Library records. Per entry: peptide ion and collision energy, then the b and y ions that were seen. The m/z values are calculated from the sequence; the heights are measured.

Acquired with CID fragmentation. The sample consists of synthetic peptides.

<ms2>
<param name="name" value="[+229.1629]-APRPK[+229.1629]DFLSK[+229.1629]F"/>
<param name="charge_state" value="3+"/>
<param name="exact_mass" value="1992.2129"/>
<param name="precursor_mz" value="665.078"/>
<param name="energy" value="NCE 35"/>
<mz_array>1439.866 1383.851 1123.699 985.556 870.529 847.014 798.487 735.945 723.460 720.437 692.429 651.414 635.887 610.376 562.353 554.361 523.344 504.840 301.207</mz_array>
<intensity_array>10 10 70 30 689 410 10 50 70 210 70 150 60 450 999 140 60 40 110</intensity_array>
<annotation>"y8" "b8" "b6" "y6" "y5" "y10++" "y9++" "b9++" "y4" "y8++" "b8++" "b4" "b7++" "y3" "b6++" "b3" "y2" "b5++" "b1"</annotation>
</ms2>

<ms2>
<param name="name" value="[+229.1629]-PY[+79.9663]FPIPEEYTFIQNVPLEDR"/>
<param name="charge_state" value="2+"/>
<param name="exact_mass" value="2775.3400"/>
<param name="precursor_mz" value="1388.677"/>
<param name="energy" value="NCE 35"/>
<mz_array>1962.981 1934.918 1849.897 1806.859 1752.844 1693.775 1623.801 1494.759 1445.659 1331.695 1282.596 1230.648 1225.569 1153.553 1104.055 1083.579 1030.520 1024.511 970.495 927.458 925.452 876.926 842.437 814.374 728.394 717.321 629.325 570.253</mz_array>
<intensity_array>10 70 989 170 30 20 80 190 120 330 190 180 10 140 30 130 30 10 160 999 10 10 130 70 110 350 350 100</intensity_array>
<annotation>"y16" "b13" "y15" "b12" "y14" "b11" "y13" "y12" "b9" "y11" "b8" "y10" "y19++" "b7" "y18++" "y9" "y17++" "b6" "y8" "b5" "y15++" "y14++" "y7" "b4" "y6" "b3" "y5" "b2"</annotation>
</ms2>

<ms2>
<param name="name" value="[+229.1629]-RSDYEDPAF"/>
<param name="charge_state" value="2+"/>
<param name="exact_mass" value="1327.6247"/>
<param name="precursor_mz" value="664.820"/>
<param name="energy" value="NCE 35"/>
<mz_array>995.463 880.436 741.309 588.330 582.280 546.762 498.235 449.203 440.722 334.176</mz_array>
<intensity_array>190 20 20 70 120 40 999 30 40 70</intensity_array>
<annotation>"b6" "b5" "y6" "b3" "b8++" "b7++" "b6++" "y4" "b5++" "y3"</annotation>
</ms2>

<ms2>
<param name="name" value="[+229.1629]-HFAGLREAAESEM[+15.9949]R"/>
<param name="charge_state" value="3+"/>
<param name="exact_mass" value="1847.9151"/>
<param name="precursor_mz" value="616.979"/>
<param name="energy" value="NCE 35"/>
<mz_array>837.909 764.391 755.440 699.870 656.354 585.335 322.154</mz_array>
<intensity_array>62 999 125 62 250 62 125</intensity_array>
<annotation>"b13++" "b12++" "b5" "b11++" "b10++" "b3" "y2"</annotation>
</ms2>

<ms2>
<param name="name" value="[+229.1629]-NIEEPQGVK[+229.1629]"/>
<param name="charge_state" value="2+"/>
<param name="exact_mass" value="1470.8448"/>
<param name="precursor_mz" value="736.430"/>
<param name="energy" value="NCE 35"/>
<mz_array>1128.646 1096.584 1015.562 997.515 940.494 886.520 812.435 757.477 715.382 660.424 586.340 532.366 475.344 457.297 376.276 344.213</mz_array>
<intensity_array>130 210 270 150 90 210 20 999 859 30 500 200 60 190 280 210</intensity_array>
<annotation>"y8" "b8" "y7" "b7" "b6" "y6" "b5" "y5" "b4" "y4" "b3" "y3" "y2" "b2" "y1" "b1"</annotation>
</ms2>

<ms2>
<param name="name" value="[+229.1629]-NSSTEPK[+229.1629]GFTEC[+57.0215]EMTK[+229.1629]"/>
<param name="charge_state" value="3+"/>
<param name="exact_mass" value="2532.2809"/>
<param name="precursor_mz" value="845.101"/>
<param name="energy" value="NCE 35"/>
<mz_array>1331.617 1274.596 1202.678 1127.527 1095.545 1079.513 1052.029 1028.990 1026.480 1008.513 963.469 957.989 898.948 897.437 893.468 818.933 754.411 748.367 737.406 703.888 630.353 619.325 608.364 601.843 518.277 477.323 431.245 376.276 344.213</mz_array>
<intensity_array>80 40 30 110 190 70 120 70 90 100 230 80 150 190 999 380 120 509 70 220 100 80 150 90 60 80 60 150 60</intensity_array>
<annotation>"y9" "y8" "b7" "y7" "y15++" "b15++" "y14++" "b14++" "y6" "y13++" "b13++" "y12++" "b12++" "y5" "y11++" "b11++" "b10++" "b5" "y4" "b9++" "b8++" "b4" "y3" "b7++" "b3" "y2" "b2" "y1" "b1"</annotation>
</ms2>

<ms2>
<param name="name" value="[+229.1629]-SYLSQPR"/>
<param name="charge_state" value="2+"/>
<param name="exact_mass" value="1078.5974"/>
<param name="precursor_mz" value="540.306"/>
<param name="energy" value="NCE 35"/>
<mz_array>905.493 808.440 763.410 680.382 600.346 593.350 487.262 480.266 400.230 382.208 317.202 272.172 175.119</mz_array>
<intensity_array>130 999 350 300 170 340 190 260 50 20 160 180 90</intensity_array>
<annotation>"b6" "b5" "y6" "b4" "y5" "b3" "y4" "b2" "y3" "y6++" "b1" "y2" "y1"</annotation>
</ms2>

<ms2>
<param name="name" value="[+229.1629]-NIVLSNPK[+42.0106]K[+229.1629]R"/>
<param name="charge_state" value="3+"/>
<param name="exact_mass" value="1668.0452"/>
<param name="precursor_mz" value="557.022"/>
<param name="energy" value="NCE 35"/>
<mz_array>1113.694 1000.610 913.578 870.525 799.535 756.482 747.974 702.482 669.450 663.427 606.885 500.809 457.297 400.271 344.213 175.119</mz_array>
<intensity_array>30 30 20 100 70 999 340 10 120 220 250 60 340 160 150 40</intensity_array>
<annotation>"y7" "y6" "y5" "b6" "y4" "b5" "b9++" "y3" "b4" "y9++" "y8++" "y6++" "b2" "y4++" "b1" "y1"</annotation>
</ms2>

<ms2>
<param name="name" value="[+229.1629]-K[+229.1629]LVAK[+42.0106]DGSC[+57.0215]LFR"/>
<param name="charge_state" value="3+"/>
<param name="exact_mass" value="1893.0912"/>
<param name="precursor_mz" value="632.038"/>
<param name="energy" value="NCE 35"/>
<mz_array>1307.678 1194.594 1095.525 1024.488 870.618 860.497 854.383 799.581 786.963 739.356 730.421 700.512 682.334 650.405 606.889 595.302 587.428 578.379 520.865 512.748 435.271 427.695 400.294 350.760 322.187 294.218</mz_array>
<intensity_array>20 40 170 90 509 120 160 40 170 490 210 30 30 70 80 30 40 999 120 10 140 10 310 260 20 100</intensity_array>
<annotation>"y11" "y10" "y9" "y8" "b4" "b11++" "y7" "b3" "b10++" "y6" "b9++" "b2" "y5" "b8++" "b7++" "y4" "b1" "b6++" "b5++" "y8++" "y3" "y7++" "b3++" "b2++" "y2" "b1++"</annotation>
</ms2>